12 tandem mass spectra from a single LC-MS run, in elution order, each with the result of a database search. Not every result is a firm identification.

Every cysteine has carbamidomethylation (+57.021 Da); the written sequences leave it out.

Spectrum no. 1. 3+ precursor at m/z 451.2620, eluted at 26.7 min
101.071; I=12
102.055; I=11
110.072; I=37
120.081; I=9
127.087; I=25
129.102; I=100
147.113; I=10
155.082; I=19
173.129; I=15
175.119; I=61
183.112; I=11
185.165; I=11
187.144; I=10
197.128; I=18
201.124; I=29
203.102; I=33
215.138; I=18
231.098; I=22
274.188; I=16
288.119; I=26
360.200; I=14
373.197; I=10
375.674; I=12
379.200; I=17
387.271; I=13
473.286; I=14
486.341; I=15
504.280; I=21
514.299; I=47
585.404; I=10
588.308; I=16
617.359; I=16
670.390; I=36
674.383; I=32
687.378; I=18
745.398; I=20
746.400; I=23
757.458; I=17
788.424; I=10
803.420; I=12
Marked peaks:
y1	175.119
y3	387.271
y4	486.341
y5	585.404
y7	757.458
b7-NH3++	375.674
immonium E	102.055
immonium H	110.072
Leading candidate: KEISHGDVVVIR
Reliability: probable

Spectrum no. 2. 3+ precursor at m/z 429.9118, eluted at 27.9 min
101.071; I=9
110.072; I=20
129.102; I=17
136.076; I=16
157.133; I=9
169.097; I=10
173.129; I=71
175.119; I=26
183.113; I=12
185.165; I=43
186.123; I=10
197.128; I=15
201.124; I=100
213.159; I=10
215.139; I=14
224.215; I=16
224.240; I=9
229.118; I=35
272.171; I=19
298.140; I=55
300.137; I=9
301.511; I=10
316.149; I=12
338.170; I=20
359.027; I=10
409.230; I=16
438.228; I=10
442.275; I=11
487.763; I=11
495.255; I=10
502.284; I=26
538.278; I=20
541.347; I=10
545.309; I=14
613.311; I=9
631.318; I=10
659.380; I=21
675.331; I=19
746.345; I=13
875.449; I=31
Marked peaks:
y1	175.119
y2	272.171
y3	409.230
y4	538.278
y5	675.331
y5++	338.170
y7	875.449
y7++	438.228
y8++	487.763
b2	213.159
a2	185.165
immonium H	110.072
Leading candidate: VLTVSLHEHPR
Reliability: confident

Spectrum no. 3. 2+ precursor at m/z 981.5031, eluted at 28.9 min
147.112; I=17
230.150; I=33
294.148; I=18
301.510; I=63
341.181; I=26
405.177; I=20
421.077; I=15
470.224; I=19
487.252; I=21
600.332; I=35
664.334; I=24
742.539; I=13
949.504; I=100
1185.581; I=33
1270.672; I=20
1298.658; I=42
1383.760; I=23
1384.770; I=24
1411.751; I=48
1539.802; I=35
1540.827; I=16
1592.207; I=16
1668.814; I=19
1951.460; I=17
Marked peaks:
y1	147.112
y2	294.148
y5	664.334
y8	949.504
b11	1185.581
b12	1298.658
b13	1411.751
b14	1539.802
y2-CH4SO	230.150
y3-H2O	405.177
y4-CH4SO	487.252
y5-CH4SO	600.332
b8-NH3++	470.224
a12	1270.672
a13	1383.760
a13 M+1	1384.770
Leading candidate: LRQEATEQGTAIIQEM[Oxidation]K
Reliability: probable

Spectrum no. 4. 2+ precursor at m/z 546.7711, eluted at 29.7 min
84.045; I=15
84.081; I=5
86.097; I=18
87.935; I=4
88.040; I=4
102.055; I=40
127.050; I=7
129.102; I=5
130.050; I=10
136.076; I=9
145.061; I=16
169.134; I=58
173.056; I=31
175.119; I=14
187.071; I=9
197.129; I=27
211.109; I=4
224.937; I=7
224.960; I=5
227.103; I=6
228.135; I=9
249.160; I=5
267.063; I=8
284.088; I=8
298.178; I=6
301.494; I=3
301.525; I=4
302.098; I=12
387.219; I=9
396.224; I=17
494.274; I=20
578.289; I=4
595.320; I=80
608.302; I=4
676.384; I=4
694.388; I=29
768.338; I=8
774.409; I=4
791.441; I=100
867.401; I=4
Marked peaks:
y1	175.119
y4	494.274
y5	595.320
y6	694.388
y7	791.441
y7++	396.224
b2	173.056
b3	302.098
y5-NH3	578.289
y6-H2O	676.384
y7-NH3	774.409
y7-H2O++	387.219
b3-H2O	284.088
a1	88.040
a2	145.061
int(PV-CO)	169.134
int(GE)	187.071
int(PV)	197.129
int(EP)	227.103
int(PVT)	298.178
immonium E-H2O	84.045
immonium E	102.055
immonium Y	136.076
Leading candidate: DGEPVTGYVR
Reliability: confident

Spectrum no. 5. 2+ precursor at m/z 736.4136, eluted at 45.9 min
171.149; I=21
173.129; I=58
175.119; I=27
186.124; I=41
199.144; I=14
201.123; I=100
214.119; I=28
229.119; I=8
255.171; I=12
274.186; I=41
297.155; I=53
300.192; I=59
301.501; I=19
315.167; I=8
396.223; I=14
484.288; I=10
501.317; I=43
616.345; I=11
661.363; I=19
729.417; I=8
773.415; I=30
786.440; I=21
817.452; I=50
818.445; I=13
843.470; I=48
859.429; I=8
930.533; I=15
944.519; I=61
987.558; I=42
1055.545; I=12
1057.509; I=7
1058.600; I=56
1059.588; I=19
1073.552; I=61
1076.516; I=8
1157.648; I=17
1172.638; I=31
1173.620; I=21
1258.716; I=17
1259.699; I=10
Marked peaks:
y1	175.119
y2	274.186
y5	501.317
y6	616.345
y7	729.417
y8	786.440
y9	843.470
y10	944.519
y11	1073.552
y12	1172.638
b2	201.123
b3	300.192
y5-NH3	484.288
y11-H2O	1055.545
a2	173.129
int(VV-CO)	171.149
int(VV)	199.144
int(VE)	229.119
Leading candidate: SLVVETGGLDAGVVR
Reliability: confident

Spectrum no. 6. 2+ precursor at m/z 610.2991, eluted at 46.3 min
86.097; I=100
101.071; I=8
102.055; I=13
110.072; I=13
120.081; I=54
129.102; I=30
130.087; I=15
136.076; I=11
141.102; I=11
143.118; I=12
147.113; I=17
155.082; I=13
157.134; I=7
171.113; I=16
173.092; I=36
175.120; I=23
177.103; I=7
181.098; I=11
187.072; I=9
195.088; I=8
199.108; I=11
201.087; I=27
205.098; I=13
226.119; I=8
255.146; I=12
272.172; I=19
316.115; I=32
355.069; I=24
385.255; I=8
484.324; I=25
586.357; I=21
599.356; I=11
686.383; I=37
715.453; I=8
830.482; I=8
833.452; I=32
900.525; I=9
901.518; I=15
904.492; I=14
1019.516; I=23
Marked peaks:
y1	175.120
y2	272.172
y3	385.255
y4	484.324
y5	599.356
y6	686.383
y7	833.452
y8	904.492
y9	1019.516
b2	201.087
b3	316.115
y2-NH3	255.146
a2	173.092
int(DA)	187.072
immonium L/I	86.097
immonium E	102.055
immonium F	120.081
Leading candidate: AEDAFSDVLPR
Reliability: probable

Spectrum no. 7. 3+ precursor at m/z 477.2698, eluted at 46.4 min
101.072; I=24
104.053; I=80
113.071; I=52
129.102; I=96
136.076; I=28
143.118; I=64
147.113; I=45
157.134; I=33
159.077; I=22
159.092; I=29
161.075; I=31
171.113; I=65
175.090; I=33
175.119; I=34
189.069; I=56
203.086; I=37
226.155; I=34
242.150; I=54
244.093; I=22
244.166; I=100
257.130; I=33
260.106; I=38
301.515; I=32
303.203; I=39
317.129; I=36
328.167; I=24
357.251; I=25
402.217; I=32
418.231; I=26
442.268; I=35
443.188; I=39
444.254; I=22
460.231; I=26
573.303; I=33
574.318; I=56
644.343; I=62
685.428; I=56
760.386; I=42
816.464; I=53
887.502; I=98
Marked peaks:
y1	147.113
y2	244.166
y3	357.251
y6	685.428
y7	816.464
y8	887.502
y8++	444.254
b2	171.113
y1-H2O	129.102
y2-H2O	226.155
a2	143.118
int(AGI)	242.150
int(GMA)	260.106
int(GMAG)	317.129
int(AEKL)	442.268
immonium M	104.053
Leading candidate: IGMAGIAMAEKLPK
Reliability: confident
Probably co-isolated: DGAQALIDAGVDGVK (3+, m/z 476.92): b3 244.093, y3 303.203, y4 418.231, b5 443.188, y6 574.318, y8 760.386

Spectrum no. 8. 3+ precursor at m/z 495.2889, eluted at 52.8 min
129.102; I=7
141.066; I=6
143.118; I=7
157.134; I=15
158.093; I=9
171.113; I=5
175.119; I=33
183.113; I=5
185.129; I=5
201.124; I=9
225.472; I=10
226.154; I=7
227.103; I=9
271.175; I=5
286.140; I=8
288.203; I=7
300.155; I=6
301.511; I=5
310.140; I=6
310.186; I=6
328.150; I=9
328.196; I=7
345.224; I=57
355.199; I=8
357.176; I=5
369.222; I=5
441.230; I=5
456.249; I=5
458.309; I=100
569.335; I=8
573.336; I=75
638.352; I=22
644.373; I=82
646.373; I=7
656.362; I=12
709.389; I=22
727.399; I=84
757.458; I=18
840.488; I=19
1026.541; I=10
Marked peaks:
y1	175.119
y2	288.203
y3	345.224
y4	458.309
y5	573.336
y6	644.373
y7	757.458
b2	226.154
b3	355.199
b4	456.249
b5	569.335
b6	656.362
b7	727.399
b8	840.488
b10	1026.541
y1-NH3	158.093
y2-NH3	271.175
y3-NH3	328.196
b6-H2O	638.352
b7-H2O	709.389
b13-H2O++	646.373
int(LG-CO)	143.118
int(AL-CO)	157.134
int(LG)	171.113
int(LS-H2O)	183.113
int(AL)	185.129
int(LS)	201.124
int(PE)	227.103
int(DLG)	286.140
int(LAD)	300.155
int(PET-H2O)	310.140
int(PET)	328.150
int(ADLG)	357.176
Leading candidate: KPETLSALADLGIR
Reliability: confident

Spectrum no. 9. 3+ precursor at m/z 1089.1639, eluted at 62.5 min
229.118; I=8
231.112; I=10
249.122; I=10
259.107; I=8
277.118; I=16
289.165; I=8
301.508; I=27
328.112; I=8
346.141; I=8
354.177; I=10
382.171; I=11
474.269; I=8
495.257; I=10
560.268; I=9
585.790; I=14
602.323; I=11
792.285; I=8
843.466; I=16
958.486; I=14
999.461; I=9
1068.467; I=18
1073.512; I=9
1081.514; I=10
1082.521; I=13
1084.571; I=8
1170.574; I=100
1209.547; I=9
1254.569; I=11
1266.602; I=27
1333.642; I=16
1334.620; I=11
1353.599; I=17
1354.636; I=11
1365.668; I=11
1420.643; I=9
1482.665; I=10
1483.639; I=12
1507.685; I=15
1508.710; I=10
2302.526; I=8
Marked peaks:
y4	474.269
y5	602.323
y7	843.466
y8	958.486
y9	1073.512
y10	1170.574
y10++	585.790
y11	1333.642
y12	1420.643
y13	1507.685
b10	1068.467
b11	1254.569
b12	1353.599
b13	1482.665
int(VE)	229.118
int(FE-CO)	249.122
int(FE-H2O)	259.107
int(FE)	277.118
int(PDD)	328.112
Leading candidate: LGFEHPSDGQWVEFESSYPDDLQQALDR
Reliability: probable

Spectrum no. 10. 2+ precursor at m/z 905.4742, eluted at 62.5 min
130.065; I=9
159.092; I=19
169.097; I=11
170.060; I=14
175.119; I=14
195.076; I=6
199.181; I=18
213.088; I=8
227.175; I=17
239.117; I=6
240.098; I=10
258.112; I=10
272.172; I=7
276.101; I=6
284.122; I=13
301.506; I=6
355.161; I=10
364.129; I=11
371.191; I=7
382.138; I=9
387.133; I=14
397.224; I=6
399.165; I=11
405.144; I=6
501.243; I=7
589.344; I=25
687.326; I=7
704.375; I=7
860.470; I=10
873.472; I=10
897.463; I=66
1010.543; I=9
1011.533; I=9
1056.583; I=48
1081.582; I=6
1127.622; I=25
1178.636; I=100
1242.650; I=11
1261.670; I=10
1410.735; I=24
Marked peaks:
y1	175.119
y3	501.243
y4	687.326
y6	897.463
y8	1081.582
y9	1178.636
b2	227.175
y10-CH4SO	1261.670
a2	199.181
parent-CH4SO++	873.472
int(PA)	169.097
int(PLW)	397.224
immonium W	159.092
Leading candidate: LLEEM[Oxidation]PAIPLWYYR
Reliability: likely
Next best: LLEQM[Oxidation]PAIPLWYYR via the M+1 peak, unlikely
The fragments do not clearly separate these candidates.

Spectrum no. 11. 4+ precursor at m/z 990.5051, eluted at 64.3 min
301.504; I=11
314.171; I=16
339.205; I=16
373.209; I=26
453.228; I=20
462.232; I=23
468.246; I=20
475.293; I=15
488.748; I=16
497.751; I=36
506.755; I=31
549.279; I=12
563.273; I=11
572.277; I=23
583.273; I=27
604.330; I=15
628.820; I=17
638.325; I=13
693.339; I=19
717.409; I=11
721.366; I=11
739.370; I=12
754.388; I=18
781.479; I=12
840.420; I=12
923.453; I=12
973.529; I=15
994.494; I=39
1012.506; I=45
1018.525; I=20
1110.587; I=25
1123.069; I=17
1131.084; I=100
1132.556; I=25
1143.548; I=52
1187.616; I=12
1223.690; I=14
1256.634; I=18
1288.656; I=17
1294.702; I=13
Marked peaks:
y4	475.293
y5	604.330
y6	717.409
y8	973.529
y9	1110.587
y10	1223.690
y11	1294.702
y17++	1018.525
y19++	1131.084
y19+++	754.388
y20++	1187.616
b7	638.325
b8	739.370
b9	840.420
b11	1012.506
b11++	506.755
b12	1143.548
b12++	572.277
b13	1256.634
b13++	628.820
b14++	693.339
b6-H2O	549.279
b8-H2O	721.366
b10-H2O	923.453
b10-H2O++	462.232
b11-H2O	994.494
b11-H2O++	497.751
b12-H2O++	563.273
b22-NH3++	1132.556
int(LEA)	314.171
int(LPQ)	339.205
int(SIAT)	373.209
int(ELPQ)	468.246
int(PQLED)	583.273
Leading candidate: AGTHSIATTTAMLEAELPQLEDQQQALHQQLEQVTK
Reliability: probable

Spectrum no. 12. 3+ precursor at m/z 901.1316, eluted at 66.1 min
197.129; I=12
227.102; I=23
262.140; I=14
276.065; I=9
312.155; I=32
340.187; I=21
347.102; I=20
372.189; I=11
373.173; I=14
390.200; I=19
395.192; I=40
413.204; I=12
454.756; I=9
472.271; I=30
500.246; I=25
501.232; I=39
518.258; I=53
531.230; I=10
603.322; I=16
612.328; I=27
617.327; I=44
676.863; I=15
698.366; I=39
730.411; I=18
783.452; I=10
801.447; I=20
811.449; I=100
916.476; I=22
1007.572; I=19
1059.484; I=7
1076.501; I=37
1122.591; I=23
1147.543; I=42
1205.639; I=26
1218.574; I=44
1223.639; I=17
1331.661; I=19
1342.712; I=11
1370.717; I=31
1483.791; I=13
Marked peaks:
y2	262.140
y3	390.200
y4	518.258
y5	617.327
y6	730.411
y7	801.447
y8	916.476
y9	1076.501
y10	1147.543
y11	1218.574
y12	1331.661
b4	472.271
b6	698.366
b7	811.449
b8++	454.756
b9	1007.572
b10	1122.591
b11	1223.639
b11++	612.328
b12	1370.717
b13	1483.791
y3-H2O	372.189
y3-NH3	373.173
y4-H2O	500.246
y4-NH3	501.232
y9-NH3	1059.484
b11-H2O	1205.639
b11-H2O++	603.322
b12-H2O++	676.863
a7	783.452
a12	1342.712
int(PV)	197.129
int(PE)	227.102
int(CD)	276.065
int(PVD)	312.155
int(PEL)	340.187
int(ACD)	347.102
int(PVDT)	413.204
Leading candidate: RLAMPELPVDTFIAACDALVQQDK
Reliability: confident

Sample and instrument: Organism of origin: Streptomyces peucetius subsp. caesius. The enzyme used for digestion was trypsin. The spectra come from Q Exactive HF, and fragmentation was by HCD.